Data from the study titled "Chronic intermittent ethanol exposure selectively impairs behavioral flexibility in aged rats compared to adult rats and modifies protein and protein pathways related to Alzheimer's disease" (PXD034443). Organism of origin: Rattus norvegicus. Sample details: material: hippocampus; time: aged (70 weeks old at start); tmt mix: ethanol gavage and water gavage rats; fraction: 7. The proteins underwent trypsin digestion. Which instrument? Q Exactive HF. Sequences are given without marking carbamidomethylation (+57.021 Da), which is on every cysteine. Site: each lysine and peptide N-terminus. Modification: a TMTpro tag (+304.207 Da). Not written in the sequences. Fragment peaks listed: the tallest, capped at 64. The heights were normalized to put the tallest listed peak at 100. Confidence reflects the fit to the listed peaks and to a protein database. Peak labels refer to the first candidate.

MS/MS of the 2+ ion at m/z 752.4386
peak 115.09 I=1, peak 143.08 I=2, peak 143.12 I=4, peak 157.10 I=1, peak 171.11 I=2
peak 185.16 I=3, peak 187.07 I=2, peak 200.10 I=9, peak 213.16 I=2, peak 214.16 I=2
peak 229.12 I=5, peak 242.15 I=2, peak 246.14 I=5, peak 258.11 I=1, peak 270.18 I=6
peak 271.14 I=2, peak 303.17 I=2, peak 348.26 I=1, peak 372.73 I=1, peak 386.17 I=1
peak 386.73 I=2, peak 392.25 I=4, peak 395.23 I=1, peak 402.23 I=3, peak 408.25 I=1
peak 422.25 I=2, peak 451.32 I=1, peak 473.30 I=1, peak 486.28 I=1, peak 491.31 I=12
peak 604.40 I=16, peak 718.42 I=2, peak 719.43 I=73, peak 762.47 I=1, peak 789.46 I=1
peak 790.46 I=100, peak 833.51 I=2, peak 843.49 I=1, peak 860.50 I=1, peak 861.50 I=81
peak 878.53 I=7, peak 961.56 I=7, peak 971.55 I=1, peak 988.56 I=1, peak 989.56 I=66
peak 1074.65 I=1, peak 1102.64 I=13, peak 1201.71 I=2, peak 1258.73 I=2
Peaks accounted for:
246.14  y2 +LN
303.17  y3 +G
402.23  y4 +V
392.25  b1 +S
491.31  b2 +V
604.40  b3 +L
719.43  b4 +D
790.46  b5 +A
861.50  b6 +A
989.56  b7 +Q
1102.64  b8 +I
1201.71  b9 +V
1258.73  b10 +G
229.12  y2-NH3
473.30  b2-H2O
843.49  b6-H2O
971.55  b7-H2O
762.47  a5
833.51  a6
961.56  a7
1074.65  a8
115.09  internal AA-CO
143.08  internal AA
143.12  internal GL-CO
157.10  internal VG
171.11  internal GL
185.16  internal VL-CO
187.07  internal DA
200.10  internal AQ
213.16  internal VL
214.16  internal QI-CO
242.15  internal QI
258.11  internal DAA
270.18  internal IVG
271.14  internal AAQ
386.17  internal DAAQ
Proposed sequence: SVLDAAQIVGLN, 0.99
PTMs: only the fixed ones
Chemical formula: C60[13C]7H115N15[15N]2O21
Precursor error: -0.2 ppm
Share of listed intensity explained: 95%
Backbone bonds with an ion: 10 of 11
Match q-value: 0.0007
Protein match: Heat shock protein 105 kDa (Hsph1, Q66HA8)
Location: 155-166
Protein's organism: Rattus norvegicus
Termini: one end was not made by the enzyme